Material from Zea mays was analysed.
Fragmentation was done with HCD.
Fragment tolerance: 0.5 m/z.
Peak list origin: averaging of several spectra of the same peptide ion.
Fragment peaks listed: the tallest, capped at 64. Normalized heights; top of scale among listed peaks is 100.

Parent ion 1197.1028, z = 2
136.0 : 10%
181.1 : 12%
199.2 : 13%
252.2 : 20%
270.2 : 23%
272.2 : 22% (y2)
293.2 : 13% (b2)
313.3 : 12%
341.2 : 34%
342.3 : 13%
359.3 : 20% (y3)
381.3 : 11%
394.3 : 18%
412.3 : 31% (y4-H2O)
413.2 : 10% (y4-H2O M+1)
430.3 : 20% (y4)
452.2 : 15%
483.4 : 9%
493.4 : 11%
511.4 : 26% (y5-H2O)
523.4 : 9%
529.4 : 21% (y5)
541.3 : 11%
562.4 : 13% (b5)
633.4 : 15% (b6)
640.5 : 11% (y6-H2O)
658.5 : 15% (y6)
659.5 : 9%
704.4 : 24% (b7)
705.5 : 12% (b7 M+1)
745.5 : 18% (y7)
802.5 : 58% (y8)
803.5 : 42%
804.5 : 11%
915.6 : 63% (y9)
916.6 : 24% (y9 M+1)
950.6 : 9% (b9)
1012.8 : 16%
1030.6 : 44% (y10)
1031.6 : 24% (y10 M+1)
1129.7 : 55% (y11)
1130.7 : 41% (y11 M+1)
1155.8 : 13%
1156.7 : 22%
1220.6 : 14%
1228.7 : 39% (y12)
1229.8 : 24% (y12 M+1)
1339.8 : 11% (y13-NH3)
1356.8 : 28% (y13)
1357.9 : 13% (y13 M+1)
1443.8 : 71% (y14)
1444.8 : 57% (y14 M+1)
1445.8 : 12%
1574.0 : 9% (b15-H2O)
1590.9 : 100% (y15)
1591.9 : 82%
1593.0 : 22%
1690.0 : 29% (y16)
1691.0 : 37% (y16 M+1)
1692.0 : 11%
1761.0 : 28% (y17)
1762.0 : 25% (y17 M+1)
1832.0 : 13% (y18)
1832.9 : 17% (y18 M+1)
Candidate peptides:
1) YEPTAAAVFSQVVDLGSEVASPR, high
Mods: none; Elemental formula: C106H165N27O36; Calculated mass: 2392.1911 Da